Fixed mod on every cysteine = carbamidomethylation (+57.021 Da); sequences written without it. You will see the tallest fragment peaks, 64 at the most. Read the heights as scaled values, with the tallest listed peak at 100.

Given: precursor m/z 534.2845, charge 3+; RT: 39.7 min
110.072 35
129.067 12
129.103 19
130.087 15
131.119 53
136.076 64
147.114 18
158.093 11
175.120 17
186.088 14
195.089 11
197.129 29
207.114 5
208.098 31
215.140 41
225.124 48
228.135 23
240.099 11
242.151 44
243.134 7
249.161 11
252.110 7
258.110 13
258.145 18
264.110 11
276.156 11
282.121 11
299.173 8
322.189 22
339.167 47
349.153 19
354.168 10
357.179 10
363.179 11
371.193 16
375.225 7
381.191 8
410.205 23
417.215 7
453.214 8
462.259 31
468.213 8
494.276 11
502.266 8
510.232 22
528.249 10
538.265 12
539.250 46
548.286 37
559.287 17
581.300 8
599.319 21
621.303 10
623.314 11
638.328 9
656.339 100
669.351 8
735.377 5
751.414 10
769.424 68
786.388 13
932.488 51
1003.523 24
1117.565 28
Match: LQEINAYIGHSVEK
Probability: 99%
Close rivals: none
Formula: C71H113N19O23
Precursor mass error: +3.7 ppm
Bonds covered: 12 of 13
Order not fixed by the main ion series: L1-Q2
Interpreted peaks:
110.072: imm. H
129.103: y_1-H2O
130.087: y_1-NH3
136.076: imm. Y
147.114: y_1
158.093: internal NA-CO
186.088: internal NA
195.089: internal GH
215.140: internal EI-CO
225.124: b_2-NH3
228.135: internal IN
240.099: internal QE-H2O
242.151: b_2
243.134: internal EI
258.110: internal QE
258.145: y_2-H2O
264.110: internal GHS-H2O
276.156: y_2
282.121: internal GHS
299.173: internal INA
339.167: internal EIN-H2O
349.153: internal NAY
354.168: b_3-NH3
357.179: internal EIN
371.193: b_3
375.225: y_3
381.191: internal GHSV
453.214: internal HSVE
462.259: y_4
502.266: y_9++
559.287: y_10++
581.300: b_5-NH3
599.319: y_5
638.328: y_6-H2O
656.339: y_6
735.377: y_13-H2O++
751.414: y_7-H2O
769.424: y_7
932.488: y_8
1003.523: y_9
1117.565: y_10

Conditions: organism=Homo sapiens. Fragmentation type: HCD.